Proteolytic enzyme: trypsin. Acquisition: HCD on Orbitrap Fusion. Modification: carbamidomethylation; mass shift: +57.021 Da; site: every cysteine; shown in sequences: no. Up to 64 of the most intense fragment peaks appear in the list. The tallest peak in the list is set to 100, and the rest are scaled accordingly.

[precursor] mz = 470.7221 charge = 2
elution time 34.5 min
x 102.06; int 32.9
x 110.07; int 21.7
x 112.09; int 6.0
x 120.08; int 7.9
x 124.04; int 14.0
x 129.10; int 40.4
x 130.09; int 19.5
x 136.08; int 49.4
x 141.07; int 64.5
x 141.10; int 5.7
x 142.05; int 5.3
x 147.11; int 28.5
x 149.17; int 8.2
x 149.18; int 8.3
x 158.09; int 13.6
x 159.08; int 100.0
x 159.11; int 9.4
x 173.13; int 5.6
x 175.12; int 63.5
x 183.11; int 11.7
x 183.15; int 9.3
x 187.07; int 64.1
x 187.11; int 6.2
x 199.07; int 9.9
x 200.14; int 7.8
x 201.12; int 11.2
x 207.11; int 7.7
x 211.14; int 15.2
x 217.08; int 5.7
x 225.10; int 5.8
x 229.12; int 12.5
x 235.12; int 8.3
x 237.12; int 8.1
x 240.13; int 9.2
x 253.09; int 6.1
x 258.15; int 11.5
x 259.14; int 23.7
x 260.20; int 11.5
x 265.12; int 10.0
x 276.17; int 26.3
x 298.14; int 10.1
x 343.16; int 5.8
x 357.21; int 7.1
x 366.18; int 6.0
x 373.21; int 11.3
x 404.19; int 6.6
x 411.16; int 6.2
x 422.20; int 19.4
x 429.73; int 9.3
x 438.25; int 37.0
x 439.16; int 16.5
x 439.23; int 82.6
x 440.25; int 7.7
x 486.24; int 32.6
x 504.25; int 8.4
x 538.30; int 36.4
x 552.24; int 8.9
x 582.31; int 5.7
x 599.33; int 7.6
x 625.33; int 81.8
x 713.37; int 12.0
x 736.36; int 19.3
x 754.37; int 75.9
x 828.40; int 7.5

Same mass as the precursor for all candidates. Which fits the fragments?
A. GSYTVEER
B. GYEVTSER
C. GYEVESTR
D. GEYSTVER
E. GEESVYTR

(E)

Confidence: 99%
Annotated peaks:
immonium E: 102.06
immonium R-NH3: 112.09
immonium Y: 136.08
y1-NH3: 158.09
a2: 159.08
internal-SV-CO: 159.11
y1: 175.12
b2: 187.07
internal-SV: 187.11
internal-ES-H2O: 199.07
internal-ES: 217.08
internal-YT-CO: 237.12
y2-NH3: 259.14
internal-YT: 265.12
y2: 276.17
y3-NH3: 422.20
y3: 439.23
y4: 538.30
y5: 625.33
y6-H2O: 736.36
y6: 754.37